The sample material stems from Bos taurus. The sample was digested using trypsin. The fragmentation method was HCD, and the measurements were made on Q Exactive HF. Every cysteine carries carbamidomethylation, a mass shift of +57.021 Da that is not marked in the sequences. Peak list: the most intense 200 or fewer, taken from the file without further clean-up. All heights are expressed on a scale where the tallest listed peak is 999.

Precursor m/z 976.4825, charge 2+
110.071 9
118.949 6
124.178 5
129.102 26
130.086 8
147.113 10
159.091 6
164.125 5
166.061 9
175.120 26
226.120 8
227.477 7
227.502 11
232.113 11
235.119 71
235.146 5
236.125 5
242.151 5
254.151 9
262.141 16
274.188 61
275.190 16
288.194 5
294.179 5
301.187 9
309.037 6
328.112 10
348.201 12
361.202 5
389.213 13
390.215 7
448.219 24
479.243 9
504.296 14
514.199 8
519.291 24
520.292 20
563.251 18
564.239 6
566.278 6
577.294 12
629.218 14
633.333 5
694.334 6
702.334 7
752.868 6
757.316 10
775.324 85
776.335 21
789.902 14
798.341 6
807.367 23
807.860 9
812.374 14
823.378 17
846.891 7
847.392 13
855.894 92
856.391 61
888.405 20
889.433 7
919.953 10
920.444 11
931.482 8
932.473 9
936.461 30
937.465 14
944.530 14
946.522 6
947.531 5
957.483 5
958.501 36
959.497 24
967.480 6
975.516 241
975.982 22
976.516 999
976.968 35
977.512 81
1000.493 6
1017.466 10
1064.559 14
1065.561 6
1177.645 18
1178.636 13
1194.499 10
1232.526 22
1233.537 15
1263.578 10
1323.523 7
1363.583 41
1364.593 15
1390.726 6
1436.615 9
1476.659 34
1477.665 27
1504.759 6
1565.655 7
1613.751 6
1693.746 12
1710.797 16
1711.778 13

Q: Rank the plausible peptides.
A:
#1 IKPHLMSQELPDDWDK: almost certain

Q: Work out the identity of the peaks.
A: 147.113 -> y(1) +K, 262.141 -> y(2) +D, 448.219 -> y(3) +W, 563.251 -> y(4) +D, 775.324 -> y(6) +PD, 888.405 -> y(7) +L, 1017.466 -> y(8) +E, 1232.526 -> y(10) +SQ, 1363.583 -> y(11) +M, 1476.659 -> y(12) +L, 1613.751 -> y(13) +H, 807.367 -> y(13)++, 1710.797 -> y(14) +P, 855.894 -> y(14)++, 919.953 -> y(15)++ +K, 1064.559 -> b(9), 1177.645 -> b(10) +L, 1504.759 -> b(13) +PDD, 752.868 -> b(13)++, 129.102 -> y(1)-H2O, 130.086 -> y(1)-NH3, 757.316 -> y(6)-H2O, 1693.746 -> y(14)-NH3, 846.891 -> y(14)-H2O++, 847.392 -> y(14)-NH3++, 967.480 -> precursor-H2O++, 235.119 -> internal PH, 328.112 -> internal PDD, 348.201 -> internal PHL, 479.243 -> internal PHLM, 566.278 -> internal PHLMS, 629.218 -> internal PDDWD, 694.334 -> internal PHLMSQ, 110.071 -> imm. H, 159.091 -> imm. W, 856.391 -> y(14)++ 13C, 1065.561 -> b(9) 13C, 1233.537 -> y(10) 13C, 1364.593 -> y(11) 13C, 1477.665 -> y(12) 13C

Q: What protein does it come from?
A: Protein disulfide-isomerase (P4HB, P05307), residues 353 to 368.